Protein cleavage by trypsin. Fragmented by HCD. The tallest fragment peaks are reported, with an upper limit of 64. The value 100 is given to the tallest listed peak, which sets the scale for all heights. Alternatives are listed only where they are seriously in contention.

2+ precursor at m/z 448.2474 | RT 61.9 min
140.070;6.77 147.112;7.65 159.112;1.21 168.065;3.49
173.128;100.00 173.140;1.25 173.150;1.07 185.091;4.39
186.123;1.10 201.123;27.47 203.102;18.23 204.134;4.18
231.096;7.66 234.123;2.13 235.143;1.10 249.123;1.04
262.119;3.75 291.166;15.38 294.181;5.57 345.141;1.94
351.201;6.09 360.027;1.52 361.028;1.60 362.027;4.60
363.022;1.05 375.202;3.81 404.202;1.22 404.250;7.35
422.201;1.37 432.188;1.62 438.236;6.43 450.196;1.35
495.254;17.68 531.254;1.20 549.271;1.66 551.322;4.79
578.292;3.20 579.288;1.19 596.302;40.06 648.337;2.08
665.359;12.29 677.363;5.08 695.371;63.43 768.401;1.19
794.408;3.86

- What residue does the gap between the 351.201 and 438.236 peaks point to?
  The residue mass of serine (S) is 87.032, which matches the gap of 87.035.

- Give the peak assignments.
  - y1, 147.112
- y2, 294.181
- y3, 351.201
- y4, 438.236
- y5, 495.254
- y6, 596.302
- y7, 695.371
- b2, 201.123
- y6-H2O, 578.292
- y7-H2O, 677.363
- a2, 173.128

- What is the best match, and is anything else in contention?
    SIVTGSGFK, probability 0.99
Probably co-isolated: TENFLSGK/2 at m/z 448.23, with y2 204.134, b2 231.096, y3 291.166, b3 345.141, y4 404.250, y6 665.359